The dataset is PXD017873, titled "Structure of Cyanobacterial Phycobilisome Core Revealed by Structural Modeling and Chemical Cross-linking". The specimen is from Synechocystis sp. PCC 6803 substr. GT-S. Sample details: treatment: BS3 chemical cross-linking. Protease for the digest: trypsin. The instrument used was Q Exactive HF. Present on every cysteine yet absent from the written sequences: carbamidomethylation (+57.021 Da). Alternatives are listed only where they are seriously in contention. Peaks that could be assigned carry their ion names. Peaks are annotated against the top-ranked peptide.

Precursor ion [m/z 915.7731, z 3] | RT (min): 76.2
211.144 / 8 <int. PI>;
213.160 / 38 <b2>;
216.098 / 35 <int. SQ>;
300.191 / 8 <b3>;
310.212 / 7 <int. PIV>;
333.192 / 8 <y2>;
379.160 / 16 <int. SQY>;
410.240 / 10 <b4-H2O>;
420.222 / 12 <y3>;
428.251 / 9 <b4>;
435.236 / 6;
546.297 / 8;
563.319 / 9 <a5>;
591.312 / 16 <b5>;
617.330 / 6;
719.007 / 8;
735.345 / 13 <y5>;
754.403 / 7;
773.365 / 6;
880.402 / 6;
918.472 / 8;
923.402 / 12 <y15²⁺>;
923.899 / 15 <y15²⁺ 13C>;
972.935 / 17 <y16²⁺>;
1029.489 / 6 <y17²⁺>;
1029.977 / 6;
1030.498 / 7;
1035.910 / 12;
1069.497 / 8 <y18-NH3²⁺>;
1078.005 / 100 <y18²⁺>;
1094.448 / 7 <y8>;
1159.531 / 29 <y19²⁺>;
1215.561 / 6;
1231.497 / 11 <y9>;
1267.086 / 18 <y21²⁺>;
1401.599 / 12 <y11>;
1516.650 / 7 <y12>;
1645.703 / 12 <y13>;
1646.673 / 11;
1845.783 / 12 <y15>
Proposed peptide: LVSQYPIVSIEDGLHEDDWESWK, 0.99
Modified residues: none
Formula: C125H181N29O41
Theoretical neutral mass: 2744.2970 Da
Mass error: +0.2 ppm
Cleavages seen: 15 of 22
Organism: Synechocystis sp.
Stretches of unproven order: L1-V2, S9-I10, G13-L14, E16-D18, W19-E20, W22-K23